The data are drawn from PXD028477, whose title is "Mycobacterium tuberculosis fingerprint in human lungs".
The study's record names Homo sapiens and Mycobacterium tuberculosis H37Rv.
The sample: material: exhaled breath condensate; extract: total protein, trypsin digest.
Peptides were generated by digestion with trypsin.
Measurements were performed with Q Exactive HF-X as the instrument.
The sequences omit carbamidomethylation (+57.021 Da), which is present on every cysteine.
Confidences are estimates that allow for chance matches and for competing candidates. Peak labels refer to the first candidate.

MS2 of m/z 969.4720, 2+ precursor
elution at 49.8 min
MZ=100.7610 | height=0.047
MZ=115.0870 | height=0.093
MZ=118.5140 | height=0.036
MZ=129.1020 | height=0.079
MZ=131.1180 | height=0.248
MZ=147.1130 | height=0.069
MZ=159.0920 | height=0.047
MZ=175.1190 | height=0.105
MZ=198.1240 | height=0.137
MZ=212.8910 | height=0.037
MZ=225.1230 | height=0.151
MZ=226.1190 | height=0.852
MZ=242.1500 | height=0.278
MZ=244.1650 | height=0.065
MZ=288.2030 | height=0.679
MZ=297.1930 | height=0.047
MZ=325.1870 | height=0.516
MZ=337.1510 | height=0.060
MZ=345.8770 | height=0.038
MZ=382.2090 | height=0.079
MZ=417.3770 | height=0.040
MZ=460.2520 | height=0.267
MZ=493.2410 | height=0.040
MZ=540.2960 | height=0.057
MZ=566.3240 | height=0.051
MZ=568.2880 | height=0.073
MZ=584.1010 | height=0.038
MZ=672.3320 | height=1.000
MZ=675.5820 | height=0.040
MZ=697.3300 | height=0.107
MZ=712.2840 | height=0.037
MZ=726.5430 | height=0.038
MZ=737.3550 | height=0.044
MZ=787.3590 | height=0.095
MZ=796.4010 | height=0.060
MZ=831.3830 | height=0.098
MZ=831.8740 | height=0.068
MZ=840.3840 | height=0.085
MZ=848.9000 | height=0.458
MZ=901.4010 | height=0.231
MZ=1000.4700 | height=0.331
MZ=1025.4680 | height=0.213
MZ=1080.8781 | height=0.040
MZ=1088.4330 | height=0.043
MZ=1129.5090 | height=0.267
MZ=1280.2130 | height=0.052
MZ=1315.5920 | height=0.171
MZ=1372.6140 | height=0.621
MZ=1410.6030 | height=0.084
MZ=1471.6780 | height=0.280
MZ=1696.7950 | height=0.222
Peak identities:
175.12 → y1+ +R
288.20 → y2+ +L
460.25 → y4+ +GD
672.33 → y6+ +PD
787.36 → y7+ +D
901.40 → y8+ +N
1000.47 → y9+ +V
1129.51 → y10+ +E
1315.59 → y11+ +W
1372.61 → y12+ +G
1471.68 → y13+ +V
1696.80 → y15+ +PQ
848.90 → y15++
242.15 → b2+ +LQ
566.32 → b5+ +PQV
840.38 → y15-NH3++
225.12 → b2-NH3+
198.12 → int QP-CO
226.12 → int QP
325.19 → int PQV
382.21 → int PQVG
568.29 → int PQVGW
697.33 → int PQVGWE
159.09 → immonium W
Candidates:
1. LQPQVGWEVNDPDGDLR, 99%
Chemical formula: C84H128N24O29 | Precursor error: +0.8 ppm | Bonds covered: 12 of 16 | Stretches of unproven order: L1-Q2, P3-Q4, P12-D13, G14-D15